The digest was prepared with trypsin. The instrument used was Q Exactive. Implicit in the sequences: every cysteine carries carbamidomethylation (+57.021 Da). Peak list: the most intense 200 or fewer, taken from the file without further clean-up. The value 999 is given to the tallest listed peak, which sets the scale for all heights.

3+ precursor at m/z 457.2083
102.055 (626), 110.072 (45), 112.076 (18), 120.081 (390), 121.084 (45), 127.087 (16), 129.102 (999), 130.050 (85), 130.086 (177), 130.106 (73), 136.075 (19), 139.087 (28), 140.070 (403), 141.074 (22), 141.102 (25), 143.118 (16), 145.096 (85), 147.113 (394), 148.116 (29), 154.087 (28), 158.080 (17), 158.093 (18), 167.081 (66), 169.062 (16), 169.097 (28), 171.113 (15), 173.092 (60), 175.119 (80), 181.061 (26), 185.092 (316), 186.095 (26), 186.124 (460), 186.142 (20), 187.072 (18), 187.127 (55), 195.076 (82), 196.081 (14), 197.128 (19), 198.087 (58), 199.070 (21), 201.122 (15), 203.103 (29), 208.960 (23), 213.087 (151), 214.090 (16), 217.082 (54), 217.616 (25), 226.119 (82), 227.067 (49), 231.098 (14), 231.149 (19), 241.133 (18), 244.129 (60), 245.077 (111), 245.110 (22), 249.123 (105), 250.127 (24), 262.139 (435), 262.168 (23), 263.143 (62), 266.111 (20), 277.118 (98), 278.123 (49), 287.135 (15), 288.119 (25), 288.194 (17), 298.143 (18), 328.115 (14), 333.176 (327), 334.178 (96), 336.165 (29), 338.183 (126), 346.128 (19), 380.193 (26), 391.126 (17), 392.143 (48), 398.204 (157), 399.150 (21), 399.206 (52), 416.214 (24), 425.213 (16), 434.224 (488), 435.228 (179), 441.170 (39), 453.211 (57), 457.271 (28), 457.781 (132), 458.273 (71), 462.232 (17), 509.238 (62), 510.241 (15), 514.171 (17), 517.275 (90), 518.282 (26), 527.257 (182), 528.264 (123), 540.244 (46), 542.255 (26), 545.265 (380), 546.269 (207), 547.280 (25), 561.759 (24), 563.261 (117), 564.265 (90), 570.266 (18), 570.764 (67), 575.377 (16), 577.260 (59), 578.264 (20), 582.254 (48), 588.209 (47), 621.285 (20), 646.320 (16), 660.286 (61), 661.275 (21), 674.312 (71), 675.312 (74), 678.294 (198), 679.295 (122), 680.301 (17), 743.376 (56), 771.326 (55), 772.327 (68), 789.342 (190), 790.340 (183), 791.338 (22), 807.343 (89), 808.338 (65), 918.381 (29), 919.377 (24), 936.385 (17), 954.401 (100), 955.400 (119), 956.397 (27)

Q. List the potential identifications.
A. ETGKFEDETADK
ID confidence: near certain, 99%

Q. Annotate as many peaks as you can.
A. [(102.055, "a1"), (120.081, "imm(F)"), (121.084, "imm(F) iso1"), (129.102, "y1-H2O"), (130.086, "y1-NH3"), (130.106, "y1-H2O iso1"), (145.096, "internal TA-CO"), (147.113, "y1"), (148.116, "y1 iso1"), (173.092, "internal TA"), (186.124, "internal GK"), (187.072, "internal AD"), (187.127, "internal GK iso1"), (203.103, "a2"), (213.087, "b2-H2O"), (214.090, "b2-H2O iso1"), (217.082, "internal ED-CO"), (217.616, "y4++"), (227.067, "internal ED-H2O"), (231.098, "b2"), (244.129, "y2-H2O"), (245.077, "internal ED"), (245.110, "y2-NH3"), (249.123, "internal FE-CO"), (250.127, "internal FE-CO iso1"), (262.139, "y2"), (263.143, "y2 iso1"), (277.118, "internal FE"), (288.119, "b3"), (333.176, "y3"), (334.178, "y3 iso1"), (392.143, "internal FED"), (398.204, "b4-H2O"), (399.206, "b4-H2O iso1"), (416.214, "b4"), (434.224, "y4"), (435.228, "y4 iso1"), (462.232, "internal GKFE"), (545.265, "b5-H2O"), (546.269, "b5-H2O iso1"), (563.261, "y5"), (564.265, "y5 iso1"), (570.266, "y10++"), (660.286, "y6-H2O"), (674.312, "b6-H2O"), (678.294, "y6"), (679.295, "y6 iso1"), (680.301, "y6 iso2"), (789.342, "b7-H2O"), (790.340, "b7-H2O iso1"), (791.338, "b7-H2O iso2"), (807.343, "b7"), (918.381, "b8-H2O"), (919.377, "b8-H2O iso1"), (936.385, "b8"), (954.401, "y8"), (955.400, "y8 iso1"), (956.397, "y8 iso2")]

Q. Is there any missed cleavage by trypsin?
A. 1 left uncut: after K4.